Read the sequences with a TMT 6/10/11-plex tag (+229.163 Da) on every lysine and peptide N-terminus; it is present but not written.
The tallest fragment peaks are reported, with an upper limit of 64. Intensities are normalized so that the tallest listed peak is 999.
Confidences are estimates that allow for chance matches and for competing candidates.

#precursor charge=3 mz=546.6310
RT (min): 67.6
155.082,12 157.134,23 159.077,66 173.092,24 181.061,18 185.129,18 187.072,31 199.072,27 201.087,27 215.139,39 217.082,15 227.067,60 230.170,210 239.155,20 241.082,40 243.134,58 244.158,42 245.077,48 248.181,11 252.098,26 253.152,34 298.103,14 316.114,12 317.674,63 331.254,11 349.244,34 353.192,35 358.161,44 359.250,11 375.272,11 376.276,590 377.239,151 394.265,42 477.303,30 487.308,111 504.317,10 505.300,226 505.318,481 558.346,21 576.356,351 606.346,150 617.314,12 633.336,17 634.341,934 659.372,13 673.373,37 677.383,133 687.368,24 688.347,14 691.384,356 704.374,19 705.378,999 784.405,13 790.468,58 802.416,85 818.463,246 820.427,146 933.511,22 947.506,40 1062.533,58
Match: FQEALEDAEK
Match probability: 99%
Mods: only the fixed ones
Formula: C67[13C]8H118N14[15N]2O24
Mass error: -0.1 ppm
Bonds covered: 9 of 9
Source protein: Stress-induced-phosphoprotein 1 (Stip1, Q9VPN5)
Neutral mass: 1636.871 Da
Identified fragments:
int(AL-CO): 157.134
int(DA-CO): 159.077
int(EA-CO): 173.092
int(AL): 185.129
int(DA): 187.072
int(EA): 201.087
int(LE-CO): 215.139
int(ED-CO): 217.082
int(ED-H2O): 227.067
tag ion: 230.170
int(LE): 243.134
y2-H2O++: 244.158
int(ED): 245.077
int(EDA-H2O): 298.103
int(EDA): 316.114
a1: 349.244
int(LED): 358.161
y1-NH3: 359.250
y1: 376.276
b1: 377.239
a2: 477.303
y2-H2O: 487.308
b2: 505.300
y2: 505.318
y3-H2O: 558.346
y3: 576.356
a3: 606.346
b3-NH3: 617.314
b3: 634.341
y4-H2O: 673.373
a4: 677.383
b4-H2O: 687.368
b4-NH3: 688.347
y4: 691.384
b4: 705.378
a5: 790.468
y5-H2O: 802.416
b5: 818.463
y5: 820.427
y6: 933.511
b6: 947.506
b7: 1062.533

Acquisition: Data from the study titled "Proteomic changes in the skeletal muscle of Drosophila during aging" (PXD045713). The sample was prepared from Drosophila melanogaster. Sample details: run type: fraction series; strain: w1118; material: thorax (skeletal muscle), male; mixed conditions: age 1 week and 8 weeks; fraction: 7. For digestion, trypsin was used. Spectra were recorded on Orbitrap Fusion using HCD fragmentation.